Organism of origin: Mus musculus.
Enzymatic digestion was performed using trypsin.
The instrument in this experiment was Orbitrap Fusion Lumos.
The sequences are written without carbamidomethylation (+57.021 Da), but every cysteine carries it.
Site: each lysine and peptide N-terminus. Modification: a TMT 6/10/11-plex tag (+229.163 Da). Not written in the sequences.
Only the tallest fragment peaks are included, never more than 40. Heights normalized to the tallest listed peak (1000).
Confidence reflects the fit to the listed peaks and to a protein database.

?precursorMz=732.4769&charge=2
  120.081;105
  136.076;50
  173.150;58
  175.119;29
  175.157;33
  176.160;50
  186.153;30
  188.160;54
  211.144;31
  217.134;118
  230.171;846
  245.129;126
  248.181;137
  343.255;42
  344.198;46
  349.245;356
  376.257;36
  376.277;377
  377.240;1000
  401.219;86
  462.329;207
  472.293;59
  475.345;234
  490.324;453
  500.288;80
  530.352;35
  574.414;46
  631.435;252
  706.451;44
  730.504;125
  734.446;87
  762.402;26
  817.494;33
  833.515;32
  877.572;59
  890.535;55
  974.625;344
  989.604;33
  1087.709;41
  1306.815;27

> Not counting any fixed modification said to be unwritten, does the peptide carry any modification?
No, none to report.

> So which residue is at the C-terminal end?
The residue is lysine (K).

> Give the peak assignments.
y1 at 376.277, y2 at 475.345, y3 at 574.414, y4 at 631.435, y5 at 730.504, y6 at 877.572, y7 at 974.625, y8 at 1087.709, b1 at 377.240, b2 at 490.324, b4 at 734.446, b5 at 833.515, b6 at 890.535, b7 at 989.604, a1 at 349.245, a2 at 462.329, a4 at 706.451, internal IP at 211.144, internal PF-CO at 217.134, internal PF at 245.129, internal PFV at 344.198, internal PFVG at 401.219, internal PFVGV at 500.288, immonium F at 120.081, intact tag at 230.171

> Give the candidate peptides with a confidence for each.
FIPFVGVVK
Match confidence: very strong

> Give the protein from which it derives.
Phosphofurin acidic cluster sorting protein 2 (Pacs2, Q3V3Q7), residues 643 to 651.